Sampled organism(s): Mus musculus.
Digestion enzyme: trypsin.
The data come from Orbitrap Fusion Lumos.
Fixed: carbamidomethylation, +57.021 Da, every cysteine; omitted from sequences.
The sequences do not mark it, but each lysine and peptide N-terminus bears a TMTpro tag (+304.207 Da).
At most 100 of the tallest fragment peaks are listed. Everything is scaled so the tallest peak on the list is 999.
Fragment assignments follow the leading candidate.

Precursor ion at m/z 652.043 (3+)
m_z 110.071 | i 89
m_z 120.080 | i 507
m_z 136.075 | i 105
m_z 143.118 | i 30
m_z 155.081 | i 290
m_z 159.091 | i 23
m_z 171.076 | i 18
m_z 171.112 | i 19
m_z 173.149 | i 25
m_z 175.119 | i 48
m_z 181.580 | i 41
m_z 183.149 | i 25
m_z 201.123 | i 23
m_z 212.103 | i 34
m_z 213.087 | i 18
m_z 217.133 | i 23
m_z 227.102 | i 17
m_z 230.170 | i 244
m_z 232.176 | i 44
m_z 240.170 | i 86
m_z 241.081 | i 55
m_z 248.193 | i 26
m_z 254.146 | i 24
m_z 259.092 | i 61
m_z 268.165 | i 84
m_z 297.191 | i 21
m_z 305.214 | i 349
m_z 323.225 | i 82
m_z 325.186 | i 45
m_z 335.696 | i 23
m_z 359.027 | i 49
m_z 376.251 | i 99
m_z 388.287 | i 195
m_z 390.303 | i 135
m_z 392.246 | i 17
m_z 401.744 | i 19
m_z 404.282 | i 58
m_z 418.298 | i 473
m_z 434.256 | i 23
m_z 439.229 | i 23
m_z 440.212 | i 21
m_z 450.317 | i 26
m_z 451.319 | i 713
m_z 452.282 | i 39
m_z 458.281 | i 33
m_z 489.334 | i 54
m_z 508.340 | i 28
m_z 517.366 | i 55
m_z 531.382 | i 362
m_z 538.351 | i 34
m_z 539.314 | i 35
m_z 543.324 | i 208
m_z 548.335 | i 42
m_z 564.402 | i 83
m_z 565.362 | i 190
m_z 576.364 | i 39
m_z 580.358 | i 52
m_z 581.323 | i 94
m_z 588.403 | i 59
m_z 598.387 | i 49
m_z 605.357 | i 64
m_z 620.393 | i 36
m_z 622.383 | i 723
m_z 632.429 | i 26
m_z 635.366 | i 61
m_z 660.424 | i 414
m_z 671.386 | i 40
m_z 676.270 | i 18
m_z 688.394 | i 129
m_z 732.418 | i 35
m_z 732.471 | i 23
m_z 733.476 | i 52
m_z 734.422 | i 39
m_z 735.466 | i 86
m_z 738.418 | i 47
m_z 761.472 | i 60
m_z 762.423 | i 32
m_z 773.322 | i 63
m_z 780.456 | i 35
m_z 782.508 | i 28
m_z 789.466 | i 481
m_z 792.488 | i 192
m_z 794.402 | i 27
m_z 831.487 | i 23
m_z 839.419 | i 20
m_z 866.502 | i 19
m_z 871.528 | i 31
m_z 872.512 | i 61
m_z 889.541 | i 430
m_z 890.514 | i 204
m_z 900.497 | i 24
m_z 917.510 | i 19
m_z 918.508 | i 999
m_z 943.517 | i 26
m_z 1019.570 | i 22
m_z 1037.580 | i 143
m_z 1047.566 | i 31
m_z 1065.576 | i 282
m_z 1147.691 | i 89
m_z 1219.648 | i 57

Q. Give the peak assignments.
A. 120.08 is Imm-F, 143.12 is internal GI-28, 155.08 is internal PG, 171.11 is internal GI, 241.08 is internal EE-18, 259.09 is internal EE, 268.17 is internal PGI, 305.21 is intact tag, 325.19 is internal PGIG, 390.30 is a1, 418.30 is b1, 439.23 is internal PGIGN, 451.32 is y1, 531.38 is b2, 548.34 is y2-17, 565.36 is y2, 605.36 is y3-17, 622.38 is y3, 632.43 is a3, 660.42 is b3, 735.47 is y4, 761.47 is a4, 789.47 is b4, 792.49 is y5, 872.51 is y6-17, 889.54 is y6, 890.51 is a5, 900.50 is b5-18, 918.51 is b5, 1037.58 is a6, 1047.57 is b6-18, 1065.58 is b6, 1219.65 is b8

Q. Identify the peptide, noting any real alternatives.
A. {"LIEEEFPGIGNK": "confident, 99%"}

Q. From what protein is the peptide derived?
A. Collagenase 3 (Mmp13, P33435), residues 420 to 431.

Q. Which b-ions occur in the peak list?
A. b1, b2, b3, b4, b5, b6 and b8.

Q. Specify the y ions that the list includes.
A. y1, y2, y3, y4, y5 and y6.